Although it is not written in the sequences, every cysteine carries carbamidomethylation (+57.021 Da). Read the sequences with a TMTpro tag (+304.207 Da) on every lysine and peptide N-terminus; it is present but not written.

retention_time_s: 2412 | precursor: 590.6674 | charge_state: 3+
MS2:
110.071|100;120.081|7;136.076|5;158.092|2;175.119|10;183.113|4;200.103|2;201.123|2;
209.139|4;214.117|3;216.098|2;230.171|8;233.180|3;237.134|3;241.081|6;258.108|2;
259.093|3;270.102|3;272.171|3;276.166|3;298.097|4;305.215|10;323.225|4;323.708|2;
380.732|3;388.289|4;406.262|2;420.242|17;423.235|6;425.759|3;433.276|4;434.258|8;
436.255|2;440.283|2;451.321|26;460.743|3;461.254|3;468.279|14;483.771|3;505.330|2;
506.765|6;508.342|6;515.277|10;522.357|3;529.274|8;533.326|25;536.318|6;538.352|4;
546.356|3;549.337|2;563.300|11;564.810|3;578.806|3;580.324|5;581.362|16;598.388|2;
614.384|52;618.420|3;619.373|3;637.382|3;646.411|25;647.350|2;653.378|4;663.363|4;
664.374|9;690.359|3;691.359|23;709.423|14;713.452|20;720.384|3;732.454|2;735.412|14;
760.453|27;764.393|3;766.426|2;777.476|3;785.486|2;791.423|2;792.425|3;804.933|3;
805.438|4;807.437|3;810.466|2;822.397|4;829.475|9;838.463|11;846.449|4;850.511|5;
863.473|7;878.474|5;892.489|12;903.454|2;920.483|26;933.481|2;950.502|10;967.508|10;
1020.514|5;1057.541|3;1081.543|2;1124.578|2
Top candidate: DLINCHVYK
Certainty: 99%
Theoretical neutral mass: 1768.9791 Da | Intensity explained: 51% | Cleavages seen: 8 of 8 | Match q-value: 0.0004 | Source protein: Cullin-7 (CUL7, Q14999) | Measured neutral mass: 1768.980 Da | Order taken from the database: none
Annotation:
  110.071 immonium H
  136.076 immonium Y
  209.139 internal HV-CO
  237.134 internal HV
  270.102 internal CH-CO
  298.097 internal CH
  305.215 cleaved tag
  420.242 b1
  425.759 y4 2+
  451.321 y1
  505.330 a2
  529.274 b6 2+
  533.326 b2
  578.806 b7 2+
  614.384 y2
  618.420 a3
  646.411 b3
  713.452 y3
  732.454 a4
  760.453 b4
  850.511 y4
  892.489 a5
  903.454 b5-NH3
  920.483 b5
  1057.541 b6
  1124.578 y6

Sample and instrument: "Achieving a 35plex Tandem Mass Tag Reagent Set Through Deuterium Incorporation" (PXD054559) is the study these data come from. The sample material stems from Homo sapiens. Digestion protease: trypsin. Fragmented using HCD.